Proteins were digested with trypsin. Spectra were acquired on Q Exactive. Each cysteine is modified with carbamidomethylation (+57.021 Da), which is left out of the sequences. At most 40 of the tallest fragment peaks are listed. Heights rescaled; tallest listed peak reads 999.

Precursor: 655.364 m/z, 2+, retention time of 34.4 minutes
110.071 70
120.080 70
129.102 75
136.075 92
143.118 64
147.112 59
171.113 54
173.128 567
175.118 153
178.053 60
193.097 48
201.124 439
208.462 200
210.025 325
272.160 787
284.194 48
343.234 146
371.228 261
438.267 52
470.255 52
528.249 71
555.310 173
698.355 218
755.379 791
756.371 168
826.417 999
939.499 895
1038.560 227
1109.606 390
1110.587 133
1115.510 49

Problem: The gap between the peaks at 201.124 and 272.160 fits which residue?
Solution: Measured gap 71.036 versus residue mass 71.037: a match to alanine (A).

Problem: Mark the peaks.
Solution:
110.071,imm H
143.118,int VA-CO
171.113,int VA
173.128,a2+
175.118,y1+
201.124,b2+
272.160,b3+
284.194,int AVL
343.234,a4+
371.228,b4+
470.255,y9++
528.249,y4+
555.310,y11++
698.355,y6+
755.379,y7+
826.417,y8+
939.499,y9+
1038.560,y10+
1109.606,y11+

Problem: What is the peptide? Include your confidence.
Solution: TVAVLAGGLSHER
Confidence: 0.99
Runners-up: n/a